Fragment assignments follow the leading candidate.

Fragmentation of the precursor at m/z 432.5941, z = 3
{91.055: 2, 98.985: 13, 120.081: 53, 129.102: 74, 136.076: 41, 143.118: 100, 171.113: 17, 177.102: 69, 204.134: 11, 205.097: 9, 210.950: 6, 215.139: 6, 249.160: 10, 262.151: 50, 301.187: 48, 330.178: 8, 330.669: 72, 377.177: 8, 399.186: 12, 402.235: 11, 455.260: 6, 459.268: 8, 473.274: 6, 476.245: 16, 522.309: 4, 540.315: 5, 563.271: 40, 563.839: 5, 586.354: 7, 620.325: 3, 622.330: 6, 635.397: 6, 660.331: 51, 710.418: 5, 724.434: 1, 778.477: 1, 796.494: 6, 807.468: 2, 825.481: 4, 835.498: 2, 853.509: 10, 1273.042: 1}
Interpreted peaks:
y2 +GK	204.13
y3 +P	301.19
y4 +T	402.24
y5 +A	473.27
y6 +L	586.35
y8 +PI	796.49
y9 +G	853.51
b2 +GI	171.11
b8	710.42
y1-H2O	129.10
y5-H2O	455.26
y8-H2O	778.48
y9-H2O	835.50
a2	143.12
internal-SGKG	330.18
Possible identities: {"GISGKGPILATPGK": "99%"}
PTMs: none; Calculated mass: 1294.7609 Da; Precursor mass error: -0.3 ppm; Bond coverage: 8 of 13; Protein match: Treacle protein (Tcof1, O08784); Position in protein: 314-327; Organism: Mus musculus; Neutral mass: 1294.760 Da; Order not shown by the fragments: G1-I2, S3-K5, P7-I8, G13-K14

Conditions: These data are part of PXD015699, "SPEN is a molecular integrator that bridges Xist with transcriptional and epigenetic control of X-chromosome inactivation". Material from Mus musculus was analysed. Conditions of this sample: material: nuclear extract; extract: GFP-trap immunoprecipitate. The digest was prepared with trypsin. Instrument = Q Exactive HF-X; fragmentation = HCD.